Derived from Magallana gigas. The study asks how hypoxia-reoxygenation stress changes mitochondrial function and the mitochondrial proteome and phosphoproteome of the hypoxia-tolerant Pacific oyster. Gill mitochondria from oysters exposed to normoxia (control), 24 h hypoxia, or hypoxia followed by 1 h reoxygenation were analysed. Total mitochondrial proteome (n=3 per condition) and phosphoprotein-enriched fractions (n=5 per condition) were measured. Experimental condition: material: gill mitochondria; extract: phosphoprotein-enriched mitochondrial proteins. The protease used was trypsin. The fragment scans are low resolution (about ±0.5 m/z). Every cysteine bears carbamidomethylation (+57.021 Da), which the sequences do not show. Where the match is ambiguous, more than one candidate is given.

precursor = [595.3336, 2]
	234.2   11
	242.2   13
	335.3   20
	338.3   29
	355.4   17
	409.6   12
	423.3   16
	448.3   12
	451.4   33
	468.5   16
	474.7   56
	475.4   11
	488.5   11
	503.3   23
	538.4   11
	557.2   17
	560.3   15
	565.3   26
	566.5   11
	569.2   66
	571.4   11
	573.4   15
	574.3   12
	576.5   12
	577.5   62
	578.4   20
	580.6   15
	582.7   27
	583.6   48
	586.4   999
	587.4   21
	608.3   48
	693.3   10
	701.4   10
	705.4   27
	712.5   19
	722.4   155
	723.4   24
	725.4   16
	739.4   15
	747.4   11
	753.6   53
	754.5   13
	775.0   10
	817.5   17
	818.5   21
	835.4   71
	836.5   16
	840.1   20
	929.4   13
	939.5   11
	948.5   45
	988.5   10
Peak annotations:
338.3  b3-NH3
451.4  b4-NH3
474.7  y8++
565.3  b5-NH3
586.4  p-H2O++
608.3  y5
705.4  y6-NH3
722.4  y6
723.4  y6 isotope
818.5  y7-NH3
835.4  y7
836.5  y7 isotope
948.5  y8
Top candidate: QLLLNCLTSK
Reliability: 99%
Modifications: only the fixed ones
Formula: C51H92N14O16S
Precursor neutral mass: 1188.653 Da
Residues the ladder does not order: Q1-L2, C6-K10